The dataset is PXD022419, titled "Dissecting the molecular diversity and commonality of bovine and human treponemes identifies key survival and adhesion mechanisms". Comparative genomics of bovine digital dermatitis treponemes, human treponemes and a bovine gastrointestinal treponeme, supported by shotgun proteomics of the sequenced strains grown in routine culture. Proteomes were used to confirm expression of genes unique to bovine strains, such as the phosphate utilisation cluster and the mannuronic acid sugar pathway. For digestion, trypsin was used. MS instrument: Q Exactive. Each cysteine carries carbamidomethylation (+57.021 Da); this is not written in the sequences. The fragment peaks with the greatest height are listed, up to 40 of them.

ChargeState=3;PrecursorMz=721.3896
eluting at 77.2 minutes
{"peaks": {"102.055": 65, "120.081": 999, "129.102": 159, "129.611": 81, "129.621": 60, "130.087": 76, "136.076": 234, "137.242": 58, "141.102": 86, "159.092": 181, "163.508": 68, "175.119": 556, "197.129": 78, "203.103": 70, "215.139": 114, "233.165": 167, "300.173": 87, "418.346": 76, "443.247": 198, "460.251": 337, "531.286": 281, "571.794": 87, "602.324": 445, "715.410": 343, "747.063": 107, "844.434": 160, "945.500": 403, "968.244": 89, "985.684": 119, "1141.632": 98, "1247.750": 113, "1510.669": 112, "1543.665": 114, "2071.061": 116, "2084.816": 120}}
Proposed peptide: IPKENFDLFITELAAGVER - 0.90
Monoisotopic mass: 2161.1419 Da; Mass error: +2.3 ppm; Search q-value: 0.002; Source protein: DUF4349 domain-containing protein (FUT82_05665, A0A0B7GXD1); Residues: 128-146; Residues the ladder does not order: I1-I10, T11-E12, G16-E18
Ions assigned: immonium E = 102.06, immonium F = 120.08, y_1 = 175.12, IT-H2O internal = 197.13, IT internal = 215.14, y_4 = 460.25, y_5 = 531.29, y_6 = 602.32, y_7 = 715.41, y_9 = 945.50